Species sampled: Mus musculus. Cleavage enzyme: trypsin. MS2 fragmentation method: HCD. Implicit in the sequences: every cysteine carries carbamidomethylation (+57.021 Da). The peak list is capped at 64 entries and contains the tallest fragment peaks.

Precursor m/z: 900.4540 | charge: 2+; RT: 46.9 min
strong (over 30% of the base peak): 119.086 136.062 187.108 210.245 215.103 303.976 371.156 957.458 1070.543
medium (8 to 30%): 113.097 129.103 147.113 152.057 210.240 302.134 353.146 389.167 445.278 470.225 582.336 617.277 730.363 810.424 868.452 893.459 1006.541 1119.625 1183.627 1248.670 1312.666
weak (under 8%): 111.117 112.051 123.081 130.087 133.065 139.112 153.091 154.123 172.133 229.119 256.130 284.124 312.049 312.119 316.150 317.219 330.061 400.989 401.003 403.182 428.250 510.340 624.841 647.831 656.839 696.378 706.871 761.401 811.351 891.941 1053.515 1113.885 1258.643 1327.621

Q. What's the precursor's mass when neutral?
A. With 1.00728 as the proton mass, (m/z − 1.00728) × 2 = 1798.893 Da.

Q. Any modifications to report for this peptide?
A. Yes, it carries oxidation on M9.

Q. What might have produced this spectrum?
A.
#1 DVSSVELLM[Oxidation]NNHQGIK (0.99)

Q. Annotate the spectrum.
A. 129.103 [y1-18] | 130.087 [y1-17] | 147.113 [y1] | 187.108 [a2] | 215.103 [b2] | 229.119 [int(VE)] | 284.124 [b3-18] | 302.134 [b3] | 316.150 [int(SVE)] | 317.219 [y3] | 371.156 [b4-18] | 389.167 [b4] | 403.182 [int(SSVE)] | 428.250 [y4-17] | 445.278 [y4] | 470.225 [b5-18] | 582.336 [y5] | 617.277 [b6] | 624.841 [y11-64^2+] | 647.831 [y11-18^2+] | 656.839 [y11^2+] | 696.378 [y6] | 730.363 [b7] | 810.424 [y7] | 868.452 [parent-64^2+] | 891.941 [parent-17^2+] | 893.459 [y8-64] | 957.458 [y8] | 1006.541 [y9-64] | 1053.515 [y9-17] | 1070.543 [y9] | 1119.625 [y10-64] | 1183.627 [y10] | 1248.670 [y11-64] | 1312.666 [y11]

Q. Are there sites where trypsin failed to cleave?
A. Count: 0.